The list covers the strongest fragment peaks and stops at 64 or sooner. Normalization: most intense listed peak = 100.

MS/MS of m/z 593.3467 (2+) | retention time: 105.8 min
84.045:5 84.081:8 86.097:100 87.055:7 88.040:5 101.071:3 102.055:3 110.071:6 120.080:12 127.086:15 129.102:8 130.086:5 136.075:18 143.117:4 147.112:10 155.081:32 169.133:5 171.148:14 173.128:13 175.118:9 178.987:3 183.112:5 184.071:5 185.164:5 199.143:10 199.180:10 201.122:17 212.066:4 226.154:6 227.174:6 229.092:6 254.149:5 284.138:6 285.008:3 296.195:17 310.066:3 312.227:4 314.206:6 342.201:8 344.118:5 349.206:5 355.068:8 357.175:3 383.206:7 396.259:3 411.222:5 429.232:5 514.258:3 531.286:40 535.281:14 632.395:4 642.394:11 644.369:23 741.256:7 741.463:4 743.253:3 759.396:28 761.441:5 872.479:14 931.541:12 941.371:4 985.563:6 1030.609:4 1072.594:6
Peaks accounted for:
86.097 → immonium L/I
531.286 → y(5)
759.396 → y(7)
644.369 → y(6)
296.195 → b(3)-H2O
201.122 → b(2)
872.479 → y(8)
173.128 → a(2)
199.180 → LL-CO internal
175.118 → y(1)
342.201 → LLD internal
227.174 → LL internal
1072.594 → y(10)
314.206 → b(3)
985.563 → y(9)
183.112 → b(2)-H2O
429.232 → SLLD internal
88.040 → immonium D
514.258 → y(5)-NH3
357.175 → PSAT internal
Peptide call: ISLLDIPSATR
ID confidence: firm
Other possibilities: none close
Mods: none
Precursor error: +2.0 ppm
Bonds covered: 7 of 10
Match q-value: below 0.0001
Protein: Globoside alpha-1,3-N-acetylgalactosaminyltransferase 1-like (LOC115580400, A0A671YBV5)
Location: 189-199
Neutral mass: 1184.679 Da

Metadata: Sample from Sparus aurata. Conditions of this sample: material: skin mucus; treatment: hypoxia. Proteins were subjected to digestion with trypsin. Measured on Q Exactive.